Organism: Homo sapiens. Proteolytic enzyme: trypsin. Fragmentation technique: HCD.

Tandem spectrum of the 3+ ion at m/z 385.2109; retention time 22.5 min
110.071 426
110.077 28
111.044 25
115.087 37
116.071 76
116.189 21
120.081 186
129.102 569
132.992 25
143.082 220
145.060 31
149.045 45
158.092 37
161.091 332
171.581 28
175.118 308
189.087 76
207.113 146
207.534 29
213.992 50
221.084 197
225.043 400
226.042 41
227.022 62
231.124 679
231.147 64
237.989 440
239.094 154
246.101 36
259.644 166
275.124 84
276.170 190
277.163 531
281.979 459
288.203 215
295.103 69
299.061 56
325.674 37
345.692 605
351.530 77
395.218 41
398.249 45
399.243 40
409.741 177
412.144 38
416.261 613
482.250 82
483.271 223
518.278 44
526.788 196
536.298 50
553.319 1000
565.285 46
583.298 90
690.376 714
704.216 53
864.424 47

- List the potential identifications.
  TSFKHHQLR
Certainty: firm, 99%

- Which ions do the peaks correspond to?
  553.32 y4, 690.38 y5, 416.26 y3, 345.69 y5++, 277.16 y4++, 110.07 imm(H), 161.09 a2, 175.12 y1, 483.27 y7++, 288.20 y2, 526.79 y8++, 276.17 internal-FK, 120.08 imm(F), 409.74 y6++, 583.30 b5-H2O, 275.12 internal-HH, 351.53 y8+++, 189.09 b2, 536.30 y4-NH3, 398.25 y3-H2O, 518.28 y8-NH3++, 158.09 y1-NH3